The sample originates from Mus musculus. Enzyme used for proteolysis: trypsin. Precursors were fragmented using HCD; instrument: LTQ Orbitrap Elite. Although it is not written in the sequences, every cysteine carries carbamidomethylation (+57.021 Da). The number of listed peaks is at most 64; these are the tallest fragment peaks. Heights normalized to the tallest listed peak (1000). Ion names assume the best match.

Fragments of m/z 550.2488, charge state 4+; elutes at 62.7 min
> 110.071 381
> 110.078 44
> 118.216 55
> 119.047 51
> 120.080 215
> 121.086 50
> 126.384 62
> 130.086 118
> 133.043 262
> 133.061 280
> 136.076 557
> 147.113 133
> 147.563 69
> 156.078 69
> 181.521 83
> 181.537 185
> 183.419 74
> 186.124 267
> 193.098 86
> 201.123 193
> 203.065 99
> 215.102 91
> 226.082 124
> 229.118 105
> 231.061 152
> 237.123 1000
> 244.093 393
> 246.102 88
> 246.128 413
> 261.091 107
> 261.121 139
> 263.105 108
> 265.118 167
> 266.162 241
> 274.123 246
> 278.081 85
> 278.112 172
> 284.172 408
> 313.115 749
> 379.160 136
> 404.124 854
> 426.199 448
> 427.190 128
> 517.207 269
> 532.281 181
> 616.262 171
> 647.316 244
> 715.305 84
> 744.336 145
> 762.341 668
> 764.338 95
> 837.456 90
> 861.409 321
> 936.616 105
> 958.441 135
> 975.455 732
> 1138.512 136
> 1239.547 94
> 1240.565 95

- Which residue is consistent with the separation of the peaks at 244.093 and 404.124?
  gap=160.031; residue=cysteine (C) with carbamidomethylation; residue mass=160.031

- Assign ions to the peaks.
  147.113 [y(1) +K] | 284.172 [y(2) +H] | 647.316 [y(5) +DTF] | 762.341 [y(6) +N[Deamidated]] | 861.409 [y(7) +V] | 975.455 [y(8) +N] | 1138.512 [y(9) +Y] | 244.093 [b(2) +DQ] | 404.124 [b(3) +C] | 517.207 [b(4) +I] | 130.086 [y(1)-NH3] | 266.162 [y(2)-H2O] | 744.336 [y(6)-H2O] | 226.082 [b(2)-H2O] | 201.123 [internal DI-CO] | 203.065 [internal DD-CO] | 215.102 [internal VD] | 229.118 [internal DI] | 231.061 [internal DD] | 237.123 [internal TY-CO] | 246.128 [internal CI-CO] | 265.118 [internal TY] | 274.123 [internal CI] | 278.112 [internal YN] | 379.160 [internal TYN] | 110.071 [immonium H] | 120.080 [immonium F] | 133.043 [immonium C(cam)] | 136.076 [immonium Y] | 121.086 [immonium F iso1]

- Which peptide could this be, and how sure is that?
  DQCIVDDITYNVN[Deamidated]DTFHK, 98%